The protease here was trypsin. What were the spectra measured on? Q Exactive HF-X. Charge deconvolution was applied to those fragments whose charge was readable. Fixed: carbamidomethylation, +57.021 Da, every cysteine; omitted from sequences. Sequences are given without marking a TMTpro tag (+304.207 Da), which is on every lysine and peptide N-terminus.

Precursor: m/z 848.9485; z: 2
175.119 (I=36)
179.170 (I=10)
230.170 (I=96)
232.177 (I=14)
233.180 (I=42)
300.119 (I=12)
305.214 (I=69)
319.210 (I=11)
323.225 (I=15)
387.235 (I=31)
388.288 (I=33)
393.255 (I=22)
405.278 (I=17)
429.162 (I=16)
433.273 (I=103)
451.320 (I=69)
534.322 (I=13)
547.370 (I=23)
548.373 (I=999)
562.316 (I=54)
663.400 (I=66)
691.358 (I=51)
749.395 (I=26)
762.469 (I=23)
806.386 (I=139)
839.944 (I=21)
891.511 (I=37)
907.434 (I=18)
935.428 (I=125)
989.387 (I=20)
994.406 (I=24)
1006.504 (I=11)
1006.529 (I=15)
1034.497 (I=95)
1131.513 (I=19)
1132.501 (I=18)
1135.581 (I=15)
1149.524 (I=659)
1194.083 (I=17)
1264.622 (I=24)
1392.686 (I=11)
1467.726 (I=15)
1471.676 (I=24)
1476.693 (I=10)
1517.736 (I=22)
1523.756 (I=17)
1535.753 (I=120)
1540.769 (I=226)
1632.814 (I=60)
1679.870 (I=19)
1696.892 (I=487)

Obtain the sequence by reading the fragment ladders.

The precursor m/z of 848.9485 at charge 2+ translates to a neutral mass of 1695.882 Da.

Start at 19.018 (water plus a proton) and follow the y series from the C-terminus:
y1 451.320: +432.302 = K(+304.21)
y2 548.373: +97.053 = P
y3 663.400: +115.027 = D
y4 762.469: +99.069 = V
y5 891.511: +129.042 = E
y6 1006.529: +115.018 = D
y7 1135.581: +129.052 = E
y8 1264.622: +129.041 = E
From the last y ion up to MH+: 432.27 = Q with the terminal +304.21

b fragments, read from the N-terminus, starting with one proton (1.007):
b1 433.273: +432.266 = Q with the terminal +304.21
b2 562.316: +129.043 = E
b3 691.358: +129.042 = E
b4 806.386: +115.028 = D
b5 935.428: +129.042 = E
b6 1034.497: +99.069 = V
b7 1149.524: +115.027 = D
Beyond the last b ion, up to the whole peptide (MH+, less water): 529.36 = perhaps K(+304.21) + P (order unknown)

This spectrum was matched to QEEDEVDPK, which has a computed mass of 1695.881 Da.

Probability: 0.99
Matched peaks: y2 = 548.373; b7 = 1149.524; parent = 1696.892; b4 = 806.386; b5 = 935.428; b1 = 433.273; b6 = 1034.497; cleaved tag = 305.214; y1 = 451.320; y3 = 663.400; b2 = 562.316; b3 = 691.358; y5 = 891.511; y8 = 1264.622; y4 = 762.469; parent-H2O++ = 839.944; b7-H2O = 1131.513; a5 = 907.434; b7-NH3 = 1132.501; a1 = 405.278; y6 = 1006.529; y7 = 1135.581; a2 = 534.322; a6 = 1006.504